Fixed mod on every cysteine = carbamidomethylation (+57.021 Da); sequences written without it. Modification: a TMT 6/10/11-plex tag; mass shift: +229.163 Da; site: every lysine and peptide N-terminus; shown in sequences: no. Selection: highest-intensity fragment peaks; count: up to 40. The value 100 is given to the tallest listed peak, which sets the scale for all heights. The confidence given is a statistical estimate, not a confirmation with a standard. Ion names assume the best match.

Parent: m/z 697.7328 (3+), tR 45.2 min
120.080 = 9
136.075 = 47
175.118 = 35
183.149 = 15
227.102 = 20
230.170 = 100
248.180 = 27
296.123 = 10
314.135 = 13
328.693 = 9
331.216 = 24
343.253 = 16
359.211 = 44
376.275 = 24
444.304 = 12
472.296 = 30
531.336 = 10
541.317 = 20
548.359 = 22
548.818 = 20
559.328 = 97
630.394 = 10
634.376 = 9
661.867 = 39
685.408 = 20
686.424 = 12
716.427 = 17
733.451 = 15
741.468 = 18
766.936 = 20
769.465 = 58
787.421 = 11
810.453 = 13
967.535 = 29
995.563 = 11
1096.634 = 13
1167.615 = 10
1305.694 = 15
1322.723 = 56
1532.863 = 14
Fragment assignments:
mz,ion
175.118,y1 +R
733.451,y4 +SNK
1096.634,y7 +SYL
548.818,y7(2+)
1322.723,y9 +PE
661.867,y9(2+)
1532.863,y11 +PL
766.936,y11(2+)
810.453,y12(2+) +S
359.211,b1 +E
472.296,b2 +L
559.328,b3 +S
769.465,b5 +PL
995.563,b7 +PE
716.427,y4-17
1305.694,y9-17
541.317,b3-18
331.216,a1
444.304,a2
531.336,a3
741.468,a5
227.102,int PE
296.123,int PES-18
314.135,int PES
136.075,Imm-Y
230.170,intact tag
ID: ELSPLPESYLSNKR [99%]
PTMs: only the fixed ones; Mass error: -0.6 ppm; Matched intensity: 77%; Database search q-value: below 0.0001; Observed mass: 2090.177 Da

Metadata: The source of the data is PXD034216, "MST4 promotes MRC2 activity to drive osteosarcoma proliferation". In terms of species, the sample is from Homo sapiens. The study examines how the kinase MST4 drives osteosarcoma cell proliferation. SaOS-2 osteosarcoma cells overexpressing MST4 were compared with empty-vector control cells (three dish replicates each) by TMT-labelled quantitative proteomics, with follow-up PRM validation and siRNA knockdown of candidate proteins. Experimental condition: strain: SaOS-2; material: osteosarcoma cells; tmt mix: MST4 overexpression and empty vector control, three replicates each. Proteolysis was carried out with trypsin. MS2 spectra: HCD, acquired on Orbitrap Fusion.